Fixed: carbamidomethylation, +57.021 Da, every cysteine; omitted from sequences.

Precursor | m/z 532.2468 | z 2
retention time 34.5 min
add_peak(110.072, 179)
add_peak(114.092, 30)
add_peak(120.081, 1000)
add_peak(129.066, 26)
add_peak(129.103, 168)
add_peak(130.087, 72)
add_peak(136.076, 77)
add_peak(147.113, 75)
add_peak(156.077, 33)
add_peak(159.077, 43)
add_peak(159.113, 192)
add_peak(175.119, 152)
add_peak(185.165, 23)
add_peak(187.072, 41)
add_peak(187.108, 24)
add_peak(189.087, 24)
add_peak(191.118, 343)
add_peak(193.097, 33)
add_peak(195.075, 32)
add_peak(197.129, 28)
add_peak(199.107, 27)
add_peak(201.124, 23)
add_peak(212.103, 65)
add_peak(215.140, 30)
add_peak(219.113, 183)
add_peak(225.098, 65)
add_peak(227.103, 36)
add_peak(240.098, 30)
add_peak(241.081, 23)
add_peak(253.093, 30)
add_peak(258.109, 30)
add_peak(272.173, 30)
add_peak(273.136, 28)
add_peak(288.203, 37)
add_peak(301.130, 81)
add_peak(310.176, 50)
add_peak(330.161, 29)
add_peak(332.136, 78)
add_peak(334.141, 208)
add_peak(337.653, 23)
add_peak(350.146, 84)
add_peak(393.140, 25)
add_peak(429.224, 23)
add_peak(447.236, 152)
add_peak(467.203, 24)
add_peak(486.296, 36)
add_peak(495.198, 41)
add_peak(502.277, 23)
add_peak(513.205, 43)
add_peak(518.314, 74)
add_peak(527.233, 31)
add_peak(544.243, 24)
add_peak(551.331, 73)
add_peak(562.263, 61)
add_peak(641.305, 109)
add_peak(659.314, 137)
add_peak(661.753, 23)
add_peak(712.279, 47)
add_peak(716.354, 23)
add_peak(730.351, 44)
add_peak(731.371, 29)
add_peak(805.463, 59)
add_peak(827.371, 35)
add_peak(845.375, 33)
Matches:
1. FADAPN[Deamidated]HYK, 0.99
Modified residues: deamidation on N6
Elemental formula: C49H66N12O15
Monoisotopic mass: 1062.4771 Da
Error: +1.9 ppm
Share of listed intensity explained: 66%
Bond coverage: 7 of 8
Protein match: TBC1 domain family member 22A (TBC1D22A, Q8WUA7)
Precursor neutral mass: 1062.479 Da
Ion assignments:
add_peak(110.072, 179) (imm. H)
add_peak(114.092, 30) (none)
add_peak(120.081, 1000) (imm. F)
add_peak(129.066, 26) (none)
add_peak(129.103, 168) (y1-H2O)
add_peak(130.087, 72) (y1-NH3)
add_peak(136.076, 77) (imm. Y)
add_peak(147.113, 75) (y1)
add_peak(156.077, 33) (none)
add_peak(159.077, 43) (internal AD-CO)
add_peak(159.113, 192) (none)
add_peak(175.119, 152) (none)
add_peak(185.165, 23) (none)
add_peak(187.072, 41) (internal AD)
add_peak(187.108, 24) (none)
add_peak(189.087, 24) (none)
add_peak(191.118, 343) (a2)
add_peak(193.097, 33) (none)
add_peak(195.075, 32) (none)
add_peak(197.129, 28) (none)
add_peak(199.107, 27) (none)
add_peak(201.124, 23) (none)
add_peak(212.103, 65) (none)
add_peak(215.140, 30) (none)
add_peak(219.113, 183) (b2)
add_peak(225.098, 65) (internal N[Deamidated]H-CO)
add_peak(227.103, 36) (none)
add_peak(240.098, 30) (none)
add_peak(241.081, 23) (none)
add_peak(253.093, 30) (internal N[Deamidated]H)
add_peak(258.109, 30) (internal ADA)
add_peak(272.173, 30) (none)
add_peak(273.136, 28) (internal HY-CO)
add_peak(288.203, 37) (none)
add_peak(301.130, 81) (internal HY)
add_peak(310.176, 50) (y2)
add_peak(330.161, 29) (y5(2+))
add_peak(332.136, 78) (none)
add_peak(334.141, 208) (b3)
add_peak(337.653, 23) (none)
add_peak(350.146, 84) (internal PN[Deamidated]H)
add_peak(393.140, 25) (none)
add_peak(429.224, 23) (y3-H2O)
add_peak(447.236, 152) (y3)
add_peak(467.203, 24) (none)
add_peak(486.296, 36) (none)
add_peak(495.198, 41) (none)
add_peak(502.277, 23) (none)
add_peak(513.205, 43) (none)
add_peak(518.314, 74) (none)
add_peak(527.233, 31) (none)
add_peak(544.243, 24) (none)
add_peak(551.331, 73) (none)
add_peak(562.263, 61) (y4)
add_peak(641.305, 109) (none)
add_peak(659.314, 137) (y5)
add_peak(661.753, 23) (none)
add_peak(712.279, 47) (none)
add_peak(716.354, 23) (none)
add_peak(730.351, 44) (y6)
add_peak(731.371, 29) (none)
add_peak(805.463, 59) (none)
add_peak(827.371, 35) (y7-H2O)
add_peak(845.375, 33) (y7)

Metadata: Origin (species): Homo sapiens. Fragmentation = HCD.